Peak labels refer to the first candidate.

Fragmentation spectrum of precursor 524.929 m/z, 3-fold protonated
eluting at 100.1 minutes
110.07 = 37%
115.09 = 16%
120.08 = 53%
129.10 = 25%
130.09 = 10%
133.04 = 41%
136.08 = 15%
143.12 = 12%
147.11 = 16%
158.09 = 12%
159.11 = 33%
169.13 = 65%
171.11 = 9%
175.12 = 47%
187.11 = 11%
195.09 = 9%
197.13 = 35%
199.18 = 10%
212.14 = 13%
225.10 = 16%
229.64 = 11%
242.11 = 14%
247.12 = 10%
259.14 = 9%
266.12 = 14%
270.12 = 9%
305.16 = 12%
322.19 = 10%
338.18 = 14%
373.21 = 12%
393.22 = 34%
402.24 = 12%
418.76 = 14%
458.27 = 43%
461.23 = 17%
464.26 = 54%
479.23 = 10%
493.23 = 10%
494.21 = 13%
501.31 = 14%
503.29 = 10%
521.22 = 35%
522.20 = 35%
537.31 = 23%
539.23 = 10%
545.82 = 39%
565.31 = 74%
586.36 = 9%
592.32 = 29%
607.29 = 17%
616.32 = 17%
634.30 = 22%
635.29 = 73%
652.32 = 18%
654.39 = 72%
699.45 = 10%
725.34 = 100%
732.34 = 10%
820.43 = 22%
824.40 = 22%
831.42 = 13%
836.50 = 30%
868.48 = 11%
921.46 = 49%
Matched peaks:
175.12: y1 +R
322.19: y2 +F
393.22: y3 +A
464.26: y4 +A
565.31: y5 +T
725.34: y6 +C(+57.02)
824.40: y7 +V
921.46: y8 +P
461.23: y8 2+
539.23: b4
270.12: b4 2+
652.32: b5 +L
158.09: y1-NH3
305.16: y2-NH3
521.22: b4-H2O
522.20: b4-NH3
634.30: b5-H2O
635.29: b5-NH3
732.34: b6-NH3
831.42: b7-NH3
169.13: int(PV-CO)
197.13: int(PV)
225.10: int(SH)
338.18: int(SHL)
110.07: imm H
120.08: imm F
133.04: imm C(cam)
Candidate: QWSHLPVC(+57.02)TAAFR (99%)
PTMs: carbamidomethylation on C8; Monoisotopic mass: 1571.7667 Da; Explained intensity: 58%; Cleavages seen: 9 of 12; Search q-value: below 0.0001; Protein's organism: Sparus aurata; Precursor neutral mass: 1571.765 Da

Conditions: The sample was taken from Sparus aurata. Conditions of this sample: material: skin mucus; treatment: hypoxia. Enzymatic digestion was performed using trypsin. What were the spectra measured on? Q Exactive.